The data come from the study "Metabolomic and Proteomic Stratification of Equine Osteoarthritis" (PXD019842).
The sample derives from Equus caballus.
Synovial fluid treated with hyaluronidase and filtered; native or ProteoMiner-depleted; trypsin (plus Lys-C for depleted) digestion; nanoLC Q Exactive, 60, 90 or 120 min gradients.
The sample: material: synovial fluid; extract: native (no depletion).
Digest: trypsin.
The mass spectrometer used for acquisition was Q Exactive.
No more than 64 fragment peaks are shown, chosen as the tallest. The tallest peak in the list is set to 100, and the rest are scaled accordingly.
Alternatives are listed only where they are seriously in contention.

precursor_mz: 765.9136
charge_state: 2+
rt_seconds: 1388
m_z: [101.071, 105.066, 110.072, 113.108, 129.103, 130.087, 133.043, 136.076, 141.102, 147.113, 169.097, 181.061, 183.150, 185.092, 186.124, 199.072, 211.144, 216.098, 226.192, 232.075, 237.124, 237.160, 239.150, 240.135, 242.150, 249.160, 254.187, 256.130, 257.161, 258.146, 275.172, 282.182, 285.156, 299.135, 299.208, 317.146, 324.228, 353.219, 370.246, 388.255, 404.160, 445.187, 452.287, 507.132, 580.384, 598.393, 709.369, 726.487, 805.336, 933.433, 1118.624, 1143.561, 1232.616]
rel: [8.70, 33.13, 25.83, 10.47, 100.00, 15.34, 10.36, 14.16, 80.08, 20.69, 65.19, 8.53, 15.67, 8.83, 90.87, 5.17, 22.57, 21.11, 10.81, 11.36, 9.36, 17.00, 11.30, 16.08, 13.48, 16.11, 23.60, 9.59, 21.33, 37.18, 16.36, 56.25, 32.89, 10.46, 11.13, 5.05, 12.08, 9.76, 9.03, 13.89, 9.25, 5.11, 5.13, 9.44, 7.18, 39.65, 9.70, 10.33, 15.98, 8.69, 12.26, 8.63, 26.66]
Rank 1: LK(cam)AC(cam)C(cam)DKPLLQK, probability 0.60; (cam)-LKAC(cam)C(cam)DKPLLQK, probability 0.15
The site of the modification is ambiguous.
Measured neutral mass: 1529.813 Da
Labelled peaks, taking the likeliest candidate: 101.071 -> immonium Q | 129.103 -> y1-H2O | 130.087 -> y1-NH3 | 133.043 -> immonium C(cam) | 147.113 -> y1 | 257.161 -> y2-H2O | 258.146 -> y2-NH3 | 275.172 -> y2 | 282.182 -> b2-NH3 | 299.208 -> b2 | 324.228 -> internal PLL | 353.219 -> b3-NH3 | 370.246 -> b3 | 388.255 -> y3 | 404.160 -> internal C(cam)DK | 452.287 -> internal PLLQ | 507.132 -> internal AC(cam)C(cam)D | 598.393 -> y5 | 709.369 -> y11²⁺ | 726.487 -> y6 | 805.336 -> b6 | 933.433 -> b7 | 1143.561 -> b9 | 1232.616 -> y10